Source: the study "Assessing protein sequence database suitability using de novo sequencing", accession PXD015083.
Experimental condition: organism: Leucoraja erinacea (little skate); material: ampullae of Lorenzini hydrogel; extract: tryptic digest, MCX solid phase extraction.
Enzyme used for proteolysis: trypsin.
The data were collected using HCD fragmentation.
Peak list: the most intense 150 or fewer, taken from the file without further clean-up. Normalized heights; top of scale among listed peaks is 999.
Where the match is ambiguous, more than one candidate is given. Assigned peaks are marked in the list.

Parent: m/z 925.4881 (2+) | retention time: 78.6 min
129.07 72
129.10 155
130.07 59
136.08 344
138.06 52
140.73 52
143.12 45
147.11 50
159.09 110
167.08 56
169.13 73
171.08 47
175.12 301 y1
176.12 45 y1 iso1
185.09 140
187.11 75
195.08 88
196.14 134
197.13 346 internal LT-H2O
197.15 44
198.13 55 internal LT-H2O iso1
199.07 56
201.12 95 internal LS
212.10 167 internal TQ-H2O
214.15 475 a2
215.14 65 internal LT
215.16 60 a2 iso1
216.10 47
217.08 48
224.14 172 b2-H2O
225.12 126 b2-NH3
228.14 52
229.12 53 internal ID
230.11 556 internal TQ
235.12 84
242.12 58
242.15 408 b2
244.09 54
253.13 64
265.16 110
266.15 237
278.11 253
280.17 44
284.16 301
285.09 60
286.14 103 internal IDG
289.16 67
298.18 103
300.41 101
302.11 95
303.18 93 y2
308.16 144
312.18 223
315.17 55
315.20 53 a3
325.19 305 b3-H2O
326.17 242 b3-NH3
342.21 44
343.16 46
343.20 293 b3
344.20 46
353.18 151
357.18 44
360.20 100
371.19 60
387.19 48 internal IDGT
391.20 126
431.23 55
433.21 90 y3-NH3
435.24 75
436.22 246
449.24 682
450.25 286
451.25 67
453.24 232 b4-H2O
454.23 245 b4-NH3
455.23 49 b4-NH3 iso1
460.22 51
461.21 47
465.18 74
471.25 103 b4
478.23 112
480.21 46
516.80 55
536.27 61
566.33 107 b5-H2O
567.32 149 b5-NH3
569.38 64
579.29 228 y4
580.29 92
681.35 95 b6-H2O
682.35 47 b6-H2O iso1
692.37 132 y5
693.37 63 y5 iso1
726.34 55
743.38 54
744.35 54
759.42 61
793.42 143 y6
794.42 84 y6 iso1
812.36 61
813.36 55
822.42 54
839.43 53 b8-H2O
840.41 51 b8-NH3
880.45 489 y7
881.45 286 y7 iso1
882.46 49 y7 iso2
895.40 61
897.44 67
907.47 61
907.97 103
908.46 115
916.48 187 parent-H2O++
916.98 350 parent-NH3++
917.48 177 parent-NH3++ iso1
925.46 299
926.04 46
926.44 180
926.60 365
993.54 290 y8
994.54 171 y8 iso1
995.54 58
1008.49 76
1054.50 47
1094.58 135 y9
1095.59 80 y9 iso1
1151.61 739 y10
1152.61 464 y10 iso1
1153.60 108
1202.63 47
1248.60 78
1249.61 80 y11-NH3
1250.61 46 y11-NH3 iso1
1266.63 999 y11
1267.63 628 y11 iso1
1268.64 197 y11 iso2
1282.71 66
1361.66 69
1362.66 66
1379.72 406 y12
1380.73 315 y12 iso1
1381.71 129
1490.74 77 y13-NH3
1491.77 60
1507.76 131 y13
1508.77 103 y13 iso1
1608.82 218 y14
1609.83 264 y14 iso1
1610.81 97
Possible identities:
  QLTQIDGTLSTIEFQR (50%)
  QLTQIDGTLSTLEFQR (50%)
Neutral mass: 1848.962 Da